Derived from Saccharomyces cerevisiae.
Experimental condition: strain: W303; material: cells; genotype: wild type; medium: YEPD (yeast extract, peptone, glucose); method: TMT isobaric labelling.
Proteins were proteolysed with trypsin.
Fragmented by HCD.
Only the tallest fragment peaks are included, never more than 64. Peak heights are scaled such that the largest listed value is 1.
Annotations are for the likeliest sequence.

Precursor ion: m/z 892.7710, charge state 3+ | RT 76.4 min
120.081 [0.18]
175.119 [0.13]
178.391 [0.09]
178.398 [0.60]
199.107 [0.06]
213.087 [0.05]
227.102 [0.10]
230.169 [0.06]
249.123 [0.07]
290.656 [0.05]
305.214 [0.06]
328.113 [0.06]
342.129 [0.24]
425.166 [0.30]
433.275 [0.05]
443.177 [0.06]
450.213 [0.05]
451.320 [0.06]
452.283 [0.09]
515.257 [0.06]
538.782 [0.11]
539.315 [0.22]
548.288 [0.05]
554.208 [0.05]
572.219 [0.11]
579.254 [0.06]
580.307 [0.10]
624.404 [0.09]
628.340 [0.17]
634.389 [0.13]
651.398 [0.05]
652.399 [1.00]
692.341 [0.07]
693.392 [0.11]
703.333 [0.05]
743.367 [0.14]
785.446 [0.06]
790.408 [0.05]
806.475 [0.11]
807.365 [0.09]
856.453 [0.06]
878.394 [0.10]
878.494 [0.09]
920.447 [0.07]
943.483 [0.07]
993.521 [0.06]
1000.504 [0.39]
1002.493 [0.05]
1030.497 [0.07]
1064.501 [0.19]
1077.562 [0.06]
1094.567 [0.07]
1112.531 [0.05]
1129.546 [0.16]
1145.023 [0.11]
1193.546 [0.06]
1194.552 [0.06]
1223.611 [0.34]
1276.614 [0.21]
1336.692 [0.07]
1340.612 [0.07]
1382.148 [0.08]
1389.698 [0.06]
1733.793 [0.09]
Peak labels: y1 +R = 175.119 | y3 +QM[Oxidation] = 450.213 | y4 +E = 579.254 | y5 +L = 692.341 | y6 +D = 807.365 | y7 +L = 920.447 | y9 +GS = 1064.501 | y10 +E = 1193.546 | y11 +F = 1340.612 | b1 +[TMTpro]-F = 452.283 | b2 +S = 539.315 | b3 +I = 652.399 | b5 +PE = 878.494 | b6 +D = 993.521 | b7 +T = 1094.567 | b8 +E = 1223.611 | b9 +I = 1336.692 | y4-64 = 515.257 | y5-64 = 628.340 | y6-64 = 743.367 | y7-64 = 856.453 | y8-64 = 943.483 | y9-64 = 1000.504 | y10-64 = 1129.546 | y11-64 = 1276.614 | y12-64 = 1389.698 | b3-18 = 634.389 | a3 = 624.404 | int. PED = 342.129 | int. PEDT = 443.177 | int. PEDTE = 572.219 | immonium F = 120.081 | whole tag = 305.214 | y10 iso1 = 1194.552
ID: [TMTpro]-FSIPEDTEIFEGSLDLEQM[Oxidation]R
ID confidence: 99%
Other contenders: -
Modifications: a TMTpro tag on the N-terminus and oxidation on M19
Elemental formula: C111[13C]7H183N25[15N]2O41S
Calculated mass: 2675.2961 Da
Precursor mass error: -1.8 ppm
Bond coverage: 16 of 19
Taxon: Saccharomyces cerevisiae
Order not fixed by the main ion series: P4-E5, G12-S13, Q18-M19